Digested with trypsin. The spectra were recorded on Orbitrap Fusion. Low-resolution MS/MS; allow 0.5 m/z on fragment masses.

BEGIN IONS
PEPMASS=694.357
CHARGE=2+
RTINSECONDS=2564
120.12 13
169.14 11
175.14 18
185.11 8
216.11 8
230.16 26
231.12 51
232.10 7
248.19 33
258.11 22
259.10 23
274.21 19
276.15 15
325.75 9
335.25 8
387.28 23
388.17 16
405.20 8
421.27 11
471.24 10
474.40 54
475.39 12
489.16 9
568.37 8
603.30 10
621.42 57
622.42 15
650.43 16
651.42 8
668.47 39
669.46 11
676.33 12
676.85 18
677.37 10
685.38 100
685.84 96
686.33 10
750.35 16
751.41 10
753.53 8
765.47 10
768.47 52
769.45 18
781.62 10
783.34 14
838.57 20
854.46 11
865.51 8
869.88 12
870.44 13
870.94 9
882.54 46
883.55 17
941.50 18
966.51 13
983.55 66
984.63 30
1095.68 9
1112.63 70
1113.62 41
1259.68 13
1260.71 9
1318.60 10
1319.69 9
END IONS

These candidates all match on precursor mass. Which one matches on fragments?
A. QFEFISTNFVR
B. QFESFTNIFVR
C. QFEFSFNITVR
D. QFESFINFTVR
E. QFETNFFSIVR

Best fit: E

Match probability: 0.99
Fragment annotation:
  685.38 prec-H2O^2
  1112.63 y_9
  983.55 y_8
  621.42 y_5
  474.40 y_4
  768.47 y_6
  882.54 y_7
  1113.62 y_9 isotope
  248.19 a_2
  984.63 y_8 isotope
  387.28 y_3
  259.10 b_2-NH3
  258.11 b_2-H2O
  274.21 y_2
  175.14 y_1
  769.45 y_6 isotope
  883.55 y_7 isotope
  750.35 b_6-NH3
  276.15 b_2
  622.42 y_5 isotope
  1259.68 y_10
  966.51 y_8-NH3
  120.12 imm. F
  475.39 y_4 isotope
  603.30 b_5-NH3
  1260.71 y_10 isotope
  489.16 b_4-NH3
  865.51 y_7-NH3
  405.20 b_3